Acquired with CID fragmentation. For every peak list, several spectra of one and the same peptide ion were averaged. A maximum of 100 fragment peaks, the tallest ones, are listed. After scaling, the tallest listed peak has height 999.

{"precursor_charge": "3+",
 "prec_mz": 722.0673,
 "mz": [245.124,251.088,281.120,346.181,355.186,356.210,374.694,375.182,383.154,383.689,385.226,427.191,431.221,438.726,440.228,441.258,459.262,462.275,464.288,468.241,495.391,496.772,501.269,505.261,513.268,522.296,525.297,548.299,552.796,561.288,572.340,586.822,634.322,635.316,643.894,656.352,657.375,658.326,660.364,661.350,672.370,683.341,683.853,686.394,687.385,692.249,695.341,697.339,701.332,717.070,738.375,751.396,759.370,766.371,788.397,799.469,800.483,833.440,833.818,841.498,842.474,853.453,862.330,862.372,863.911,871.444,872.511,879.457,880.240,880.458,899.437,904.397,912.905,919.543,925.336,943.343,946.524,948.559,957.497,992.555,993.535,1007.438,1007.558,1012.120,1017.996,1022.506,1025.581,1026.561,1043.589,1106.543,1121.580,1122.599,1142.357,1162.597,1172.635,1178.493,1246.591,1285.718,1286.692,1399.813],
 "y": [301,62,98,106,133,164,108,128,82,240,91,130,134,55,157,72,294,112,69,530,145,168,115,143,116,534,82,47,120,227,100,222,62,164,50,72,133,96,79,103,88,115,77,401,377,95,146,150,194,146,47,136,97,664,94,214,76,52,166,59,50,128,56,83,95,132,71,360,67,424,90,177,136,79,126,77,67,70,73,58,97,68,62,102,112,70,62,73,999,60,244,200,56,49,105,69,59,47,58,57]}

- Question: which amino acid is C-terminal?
  Arginine (R).

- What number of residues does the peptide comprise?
  It has 19 residues.

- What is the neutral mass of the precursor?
  2163.180 Da, i.e. (m/z − 1.00728) × 3.

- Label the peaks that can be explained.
  346.181 → y3
459.262 → y4
572.340 → y5
686.394 → y6
799.469 → y7
946.524 → y8
1043.589 → y9
522.296 → y9^2
1172.635 → y10
586.822 → y10^2
1285.718 → y11
468.241 → b4
766.371 → b7
383.689 → b7^2
879.457 → b8
440.228 → b8^2
992.555 → b9
496.772 → b9^2
1121.580 → b10
561.288 → b10^2
683.341 → b12^2
853.453 → b15^2
441.258 → y4-H2O
1026.561 → y9-NH3
548.299 → b5-NH3
634.322 → b6-H2O
635.316 → b6-NH3
374.694 → b7-H2O^2
375.182 → b7-NH3^2
431.221 → b8-H2O^2
552.796 → b10-NH3^2
788.397 → b14-NH3^2
738.375 → a7
245.124 → int. PF
356.210 → int. ILE
525.297 → int. PSNIL
683.853 → b12^2 isotope
800.483 → y7 isotope
1122.599 → b10 isotope

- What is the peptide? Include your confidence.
  RDPVPSNILEPFINLIGNR
Match probability: 99%